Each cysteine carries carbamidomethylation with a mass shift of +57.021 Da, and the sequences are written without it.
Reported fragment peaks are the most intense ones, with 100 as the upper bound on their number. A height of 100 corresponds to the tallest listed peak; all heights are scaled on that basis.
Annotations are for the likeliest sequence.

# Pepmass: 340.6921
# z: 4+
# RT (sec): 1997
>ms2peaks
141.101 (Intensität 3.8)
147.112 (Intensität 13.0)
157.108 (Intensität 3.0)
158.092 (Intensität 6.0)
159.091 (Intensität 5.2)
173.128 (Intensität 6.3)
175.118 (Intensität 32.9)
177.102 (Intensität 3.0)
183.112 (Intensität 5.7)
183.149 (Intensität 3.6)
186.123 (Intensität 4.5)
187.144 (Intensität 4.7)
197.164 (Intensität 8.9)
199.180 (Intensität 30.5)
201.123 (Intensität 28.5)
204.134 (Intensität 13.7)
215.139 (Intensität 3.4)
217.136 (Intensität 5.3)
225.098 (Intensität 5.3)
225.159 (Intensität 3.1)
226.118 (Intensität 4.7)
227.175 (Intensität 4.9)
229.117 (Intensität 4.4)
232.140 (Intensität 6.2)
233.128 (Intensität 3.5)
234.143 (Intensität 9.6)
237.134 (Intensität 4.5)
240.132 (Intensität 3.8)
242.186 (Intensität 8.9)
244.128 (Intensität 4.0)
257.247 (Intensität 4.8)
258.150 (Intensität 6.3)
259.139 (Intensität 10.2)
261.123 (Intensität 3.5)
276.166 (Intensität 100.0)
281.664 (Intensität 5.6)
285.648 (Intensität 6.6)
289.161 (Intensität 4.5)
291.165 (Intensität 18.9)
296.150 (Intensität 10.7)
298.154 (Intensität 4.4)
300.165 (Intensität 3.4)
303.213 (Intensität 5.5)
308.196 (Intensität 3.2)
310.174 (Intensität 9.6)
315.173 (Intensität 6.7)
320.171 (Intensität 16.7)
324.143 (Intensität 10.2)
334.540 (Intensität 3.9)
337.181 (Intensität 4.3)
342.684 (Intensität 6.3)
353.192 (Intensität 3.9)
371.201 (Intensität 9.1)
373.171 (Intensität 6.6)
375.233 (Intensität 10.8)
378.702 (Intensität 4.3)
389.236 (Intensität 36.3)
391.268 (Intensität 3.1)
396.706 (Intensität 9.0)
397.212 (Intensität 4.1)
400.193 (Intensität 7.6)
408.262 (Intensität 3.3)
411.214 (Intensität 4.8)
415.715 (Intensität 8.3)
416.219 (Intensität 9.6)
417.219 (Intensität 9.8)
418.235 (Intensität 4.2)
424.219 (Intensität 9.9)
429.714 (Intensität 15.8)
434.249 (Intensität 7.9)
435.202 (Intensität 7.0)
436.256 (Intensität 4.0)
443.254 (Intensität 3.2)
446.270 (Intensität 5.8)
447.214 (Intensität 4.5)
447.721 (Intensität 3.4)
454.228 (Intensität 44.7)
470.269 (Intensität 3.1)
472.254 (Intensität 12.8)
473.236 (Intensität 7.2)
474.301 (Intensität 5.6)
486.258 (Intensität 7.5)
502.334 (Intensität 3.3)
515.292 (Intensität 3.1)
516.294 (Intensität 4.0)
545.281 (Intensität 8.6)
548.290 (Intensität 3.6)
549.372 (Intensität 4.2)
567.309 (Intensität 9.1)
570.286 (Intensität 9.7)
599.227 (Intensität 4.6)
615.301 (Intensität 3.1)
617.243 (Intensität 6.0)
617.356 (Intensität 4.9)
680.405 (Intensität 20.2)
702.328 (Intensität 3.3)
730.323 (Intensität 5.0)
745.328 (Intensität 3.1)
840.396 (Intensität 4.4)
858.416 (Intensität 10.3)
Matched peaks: {"y1": 175.12, "y2": 276.17, "y4": 502.33, "y5": 617.36, "y10^3": 416.22, "b2": 242.19, "b5": 615.30, "b7": 858.42, "b7^2": 429.71, "b8^2": 486.26, "y1-H2O": 157.11, "y1-NH3": 158.09, "y2-NH3": 259.14, "y3-H2O^2": 186.12, "b2-NH3": 225.16, "b7-H2O": 840.40, "int. EDK": 373.17}
Sequence: LKEEDKDIITR
Confidence: 99%
Modified residues: none
Chemical formula: C58H102N16O21
Monoisotopic mass: 1358.7405 Da
Bonds covered: 8 of 10
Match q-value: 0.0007
Order not fixed by the main ion series: E3-D5

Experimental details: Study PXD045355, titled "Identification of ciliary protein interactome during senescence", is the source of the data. Organism(s): Homo sapiens. Sample details: strain: RPTEC/TERT1; material: renal proximal tubular epithelial cells; genotype: APEX2 only; extract: streptavidin enrichment of biotinylated proteins. Proteins were digested with trypsin. The instrument was Q Exactive.